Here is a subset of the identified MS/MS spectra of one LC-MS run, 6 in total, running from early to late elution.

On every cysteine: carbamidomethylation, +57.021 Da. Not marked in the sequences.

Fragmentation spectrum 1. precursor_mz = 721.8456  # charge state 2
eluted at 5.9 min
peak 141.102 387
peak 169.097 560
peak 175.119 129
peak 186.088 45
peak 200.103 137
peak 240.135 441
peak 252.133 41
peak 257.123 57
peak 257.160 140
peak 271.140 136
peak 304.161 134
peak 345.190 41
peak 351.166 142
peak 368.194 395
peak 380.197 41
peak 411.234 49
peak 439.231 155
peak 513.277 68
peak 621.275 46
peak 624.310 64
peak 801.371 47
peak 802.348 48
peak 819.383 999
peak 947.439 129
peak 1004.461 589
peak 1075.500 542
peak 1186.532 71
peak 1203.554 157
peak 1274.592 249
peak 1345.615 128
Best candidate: PAAQAGQPTSTEER
Conf.: high, 99%
Lower-ranked matches: nothing close
Chemical formula: C58H95N19O24; Theoretical neutral mass: 1441.6797 Da; Mass error: -2.1 ppm; Organism: Myxococcus xanthus; Precursor neutral mass: 1441.677 Da
Fragment annotation:
  141.102 a2
  169.097 b2
  175.119 y1
  186.088 GQ internal
  200.103 AQ internal
  240.135 b3
  257.123 QAG internal
  271.140 AAQ internal
  304.161 y2
  351.166 b4-NH3
  368.194 b4
  411.234 a5
  439.231 b5
  621.275 y5
  624.310 b7
  801.371 y7-H2O
  802.348 y7-NH3
  819.383 y7
  947.439 y8
  1004.461 y9
  1075.500 y10
  1186.532 y11-NH3
  1203.554 y11
  1274.592 y12
  1345.615 y13

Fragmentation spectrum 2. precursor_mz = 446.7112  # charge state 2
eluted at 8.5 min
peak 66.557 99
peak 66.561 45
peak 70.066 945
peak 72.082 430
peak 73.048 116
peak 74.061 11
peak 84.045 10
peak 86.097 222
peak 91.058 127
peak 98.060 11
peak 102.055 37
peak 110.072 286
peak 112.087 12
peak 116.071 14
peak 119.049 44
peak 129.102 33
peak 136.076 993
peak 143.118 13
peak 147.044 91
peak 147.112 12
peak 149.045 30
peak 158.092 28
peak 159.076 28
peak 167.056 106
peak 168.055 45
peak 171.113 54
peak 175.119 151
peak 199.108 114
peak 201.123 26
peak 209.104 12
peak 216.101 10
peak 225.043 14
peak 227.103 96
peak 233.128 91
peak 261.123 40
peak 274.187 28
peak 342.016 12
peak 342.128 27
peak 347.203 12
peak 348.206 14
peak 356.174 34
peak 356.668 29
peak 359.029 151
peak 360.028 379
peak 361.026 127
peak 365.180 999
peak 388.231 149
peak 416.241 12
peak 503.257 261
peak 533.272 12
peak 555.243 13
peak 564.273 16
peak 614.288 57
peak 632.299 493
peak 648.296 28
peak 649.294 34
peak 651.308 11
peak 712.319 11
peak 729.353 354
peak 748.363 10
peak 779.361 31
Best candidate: YPEN(deam)NVR
Conf.: high, 99%
Lower-ranked matches: nothing close
Chemical formula: C38H57N11O14; Theoretical neutral mass: 891.4086 Da; Mass error: -0.9 ppm; Organism: Myxococcus xanthus; Precursor neutral mass: 891.408 Da
Fragment annotation:
  70.066 Imm-P
  72.082 Imm-V
  84.045 Imm-E-H2O
  102.055 Imm-E
  112.087 Imm-R-NH3
  136.076 Imm-Y
  158.092 y1-NH3
  175.119 y1
  199.108 PE-CO internal
  227.103 PE internal
  233.128 a2
  261.123 b2
  274.187 y2
  342.128 PEN(deam) internal
  356.174 y6-H2O++
  356.668 y6-NH3++
  365.180 y6++
  388.231 y3
  503.257 y4
  555.243 PEN(deam)NV internal
  614.288 y5-H2O
  632.299 y5
  712.319 y6-NH3
  729.353 y6

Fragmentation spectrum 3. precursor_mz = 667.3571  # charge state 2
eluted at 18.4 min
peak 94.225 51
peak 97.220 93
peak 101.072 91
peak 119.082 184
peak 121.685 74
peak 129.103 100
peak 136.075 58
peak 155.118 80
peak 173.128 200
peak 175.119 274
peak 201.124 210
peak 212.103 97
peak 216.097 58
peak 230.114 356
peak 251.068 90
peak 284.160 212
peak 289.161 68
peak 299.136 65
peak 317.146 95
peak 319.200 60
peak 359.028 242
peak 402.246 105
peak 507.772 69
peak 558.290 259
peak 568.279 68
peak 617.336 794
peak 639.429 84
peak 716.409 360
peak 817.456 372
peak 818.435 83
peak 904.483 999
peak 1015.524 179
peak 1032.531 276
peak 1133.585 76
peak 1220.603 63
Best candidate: LSTQSTVSQLNR
Conf.: high, 99%
Lower-ranked matches: nothing close
Chemical formula: C54H96N18O21; Theoretical neutral mass: 1332.6997 Da; Mass error: -0.1 ppm; Organism: Myxococcus xanthus; Precursor neutral mass: 1332.700 Da; Cleavage: one end was not made by the enzyme
Fragment annotation:
  101.072 Imm-Q
  173.128 a2
  175.119 y1
  201.124 b2
  212.103 TQ-H2O internal
  216.097 QS internal
  230.114 TQ internal
  284.160 b3-H2O
  289.161 y2
  299.136 STQ-H2O internal
  317.146 STQ internal
  402.246 y3
  507.772 y9-H2O++
  558.290 y10-H2O++
  617.336 y5
  716.409 y6
  817.456 y7
  904.483 y8
  1015.524 y9-NH3
  1032.531 y9
  1133.585 y10
  1220.603 y11

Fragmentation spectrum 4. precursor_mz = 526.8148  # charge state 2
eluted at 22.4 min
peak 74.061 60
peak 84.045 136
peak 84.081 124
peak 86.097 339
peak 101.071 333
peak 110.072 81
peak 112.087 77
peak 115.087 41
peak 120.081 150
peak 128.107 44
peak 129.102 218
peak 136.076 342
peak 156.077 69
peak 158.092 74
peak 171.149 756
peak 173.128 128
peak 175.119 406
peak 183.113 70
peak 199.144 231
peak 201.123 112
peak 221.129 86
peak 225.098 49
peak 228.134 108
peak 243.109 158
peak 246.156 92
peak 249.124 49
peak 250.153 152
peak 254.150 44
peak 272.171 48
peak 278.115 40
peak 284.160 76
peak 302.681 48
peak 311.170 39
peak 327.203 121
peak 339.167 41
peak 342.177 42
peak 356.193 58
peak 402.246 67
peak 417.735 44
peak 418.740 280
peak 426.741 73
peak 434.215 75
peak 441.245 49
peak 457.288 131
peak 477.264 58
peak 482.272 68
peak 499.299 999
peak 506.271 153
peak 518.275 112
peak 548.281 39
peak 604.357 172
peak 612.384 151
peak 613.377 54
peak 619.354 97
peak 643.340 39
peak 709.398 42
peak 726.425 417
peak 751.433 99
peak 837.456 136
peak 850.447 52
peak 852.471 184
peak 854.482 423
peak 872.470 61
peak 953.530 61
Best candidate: VVQNLPGVAR
Conf.: high, 99%
Lower-ranked matches: nothing close
Chemical formula: C46H81N15O13; Theoretical neutral mass: 1051.6138 Da; Mass error: +1.2 ppm; Organism: Myxococcus xanthus; Precursor neutral mass: 1051.615 Da
Fragment annotation:
  84.045 Imm-Q-NH3
  86.097 Imm-L/I
  101.071 Imm-Q
  112.087 Imm-R-NH3
  158.092 y1-NH3
  171.149 a2
  175.119 y1
  199.144 b2
  228.134 VQ internal
  243.109 QN internal
  246.156 y2
  250.153 y5++
  254.150 PGV internal
  327.203 b3
  342.177 VQN internal
  356.193 QNL internal
  402.246 y4
  441.245 b4
  482.272 y5-NH3
  499.299 y5
  612.384 y6
  709.398 y7-NH3
  726.425 y7
  837.456 y8-NH3
  854.482 y8

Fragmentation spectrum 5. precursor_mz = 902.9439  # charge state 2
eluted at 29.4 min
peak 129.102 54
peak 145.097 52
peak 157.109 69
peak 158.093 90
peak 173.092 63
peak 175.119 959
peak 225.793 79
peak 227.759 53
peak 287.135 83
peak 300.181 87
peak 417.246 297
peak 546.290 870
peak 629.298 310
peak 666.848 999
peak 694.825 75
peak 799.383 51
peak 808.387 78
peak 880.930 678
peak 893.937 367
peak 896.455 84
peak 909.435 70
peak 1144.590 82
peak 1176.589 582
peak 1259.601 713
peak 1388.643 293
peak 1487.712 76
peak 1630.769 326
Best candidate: TAQGDRPAVTFDEIER
Conf.: high, 99%
Lower-ranked matches: nothing close
Chemical formula: C76H121N23O28; Theoretical neutral mass: 1803.8751 Da; Mass error: -1.0 ppm; Organism: Myxococcus xanthus; Precursor neutral mass: 1803.873 Da; Cleavage: one end was not made by the enzyme
Fragment annotation:
  145.097 a2
  157.109 y1-H2O
  158.093 y1-NH3
  173.092 b2
  175.119 y1
  287.135 y2-NH3
  417.246 y3
  546.290 y4
  629.298 b6
  666.848 y11++
  694.825 b13++
  808.387 y6
  893.937 prec-H2O++
  896.455 b9
  909.435 y7
  1176.589 y10
  1259.601 b12
  1388.643 b13
  1487.712 y13-NH3
  1630.769 b15

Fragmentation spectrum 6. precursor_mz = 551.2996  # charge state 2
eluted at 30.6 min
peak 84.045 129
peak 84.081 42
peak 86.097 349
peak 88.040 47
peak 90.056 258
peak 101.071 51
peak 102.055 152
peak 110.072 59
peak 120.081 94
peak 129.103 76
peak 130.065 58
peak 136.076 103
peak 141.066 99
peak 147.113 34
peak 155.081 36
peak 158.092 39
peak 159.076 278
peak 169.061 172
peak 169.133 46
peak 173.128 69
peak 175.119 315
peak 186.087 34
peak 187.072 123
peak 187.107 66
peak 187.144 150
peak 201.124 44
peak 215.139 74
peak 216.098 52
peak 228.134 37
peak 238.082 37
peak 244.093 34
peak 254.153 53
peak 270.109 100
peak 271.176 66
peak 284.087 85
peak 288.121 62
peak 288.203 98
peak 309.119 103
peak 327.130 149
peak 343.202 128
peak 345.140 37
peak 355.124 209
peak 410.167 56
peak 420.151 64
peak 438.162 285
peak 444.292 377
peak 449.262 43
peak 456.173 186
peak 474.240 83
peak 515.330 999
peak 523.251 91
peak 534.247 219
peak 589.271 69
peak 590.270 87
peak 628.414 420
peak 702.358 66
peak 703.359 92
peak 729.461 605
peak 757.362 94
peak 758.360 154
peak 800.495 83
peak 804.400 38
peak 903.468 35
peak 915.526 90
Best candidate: EGN(deam)ATIAGVIR
Conf.: high, 99%
Lower-ranked matches: nothing close
Chemical formula: C46H80N14O17; Theoretical neutral mass: 1100.5826 Da; Mass error: +1.9 ppm; Organism: Myxococcus xanthus; Precursor neutral mass: 1100.585 Da
Fragment annotation:
  84.045 Imm-E-H2O
  86.097 Imm-L/I
  102.055 a1
  158.092 y1-NH3
  159.076 a2
  169.061 b2-H2O
  175.119 y1
  187.072 b2
  187.144 TI-CO internal
  215.139 TI internal
  228.134 AGV internal
  244.093 GN(deam)A internal
  270.109 N(deam)AT-H2O internal
  271.176 y2-NH3
  284.087 b3-H2O
  288.121 N(deam)AT internal
  288.203 y2
  345.140 GN(deam)AT internal
  355.124 b4-H2O
  444.292 y4
  449.262 y9-H2O++
  456.173 b5-H2O
  515.330 y5
  628.414 y6
  729.461 y7
  800.495 y8
  915.526 y9

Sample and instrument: Sampled organism(s): Myxococcus xanthus DK 1622. Proteins were subjected to digestion with trypsin. Spectra from Q Exactive.